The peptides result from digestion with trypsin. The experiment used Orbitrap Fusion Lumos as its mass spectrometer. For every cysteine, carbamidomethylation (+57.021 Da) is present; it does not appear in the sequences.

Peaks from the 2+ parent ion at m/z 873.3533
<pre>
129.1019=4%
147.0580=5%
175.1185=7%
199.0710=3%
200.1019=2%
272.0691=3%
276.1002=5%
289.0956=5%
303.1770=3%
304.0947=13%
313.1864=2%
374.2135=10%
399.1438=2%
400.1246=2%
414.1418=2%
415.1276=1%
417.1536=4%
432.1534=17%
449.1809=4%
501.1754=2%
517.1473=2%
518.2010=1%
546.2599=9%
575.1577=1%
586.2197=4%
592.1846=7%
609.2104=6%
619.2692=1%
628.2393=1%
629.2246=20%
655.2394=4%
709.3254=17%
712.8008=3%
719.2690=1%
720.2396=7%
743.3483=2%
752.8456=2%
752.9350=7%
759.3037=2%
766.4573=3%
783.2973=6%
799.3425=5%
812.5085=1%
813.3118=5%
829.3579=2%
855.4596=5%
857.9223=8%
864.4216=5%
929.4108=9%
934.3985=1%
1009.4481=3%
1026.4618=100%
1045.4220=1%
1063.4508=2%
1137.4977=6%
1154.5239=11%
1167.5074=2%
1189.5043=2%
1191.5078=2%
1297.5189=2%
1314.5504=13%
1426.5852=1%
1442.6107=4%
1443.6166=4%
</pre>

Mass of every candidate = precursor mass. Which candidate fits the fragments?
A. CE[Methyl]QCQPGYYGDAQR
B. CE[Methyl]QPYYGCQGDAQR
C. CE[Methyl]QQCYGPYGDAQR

The peptide is CE[Methyl]QCQPGYYGDAQR (A). Match counts for b and y ions: 14 for A, 8 for B and 11 for C.

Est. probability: 0.90
Peak labels: y9+ 1026.4618; b3+ 432.1534; y6+ 709.3254; y11+ 1314.5504; b2+ 304.0947; y10+ 1154.5239; y3+ 374.2135; y8+ 929.4108; y5+ 546.2599; b4+ 592.1846; y1+ 175.1185; b5+ 720.2396; y10-NH3+ 1137.4977; int. QC 289.0956; a2+ 276.1002; int. QCQ 417.1536; y12+ isotope 1443.6166; y12+ 1442.6107; y12-H2O++ 712.8008; y2+ 303.1770; y11-NH3+ 1297.5189; int. AQ 200.1019; b3-H2O+ 414.1418; b4-NH3+ 575.1577; b3-NH3+ 415.1276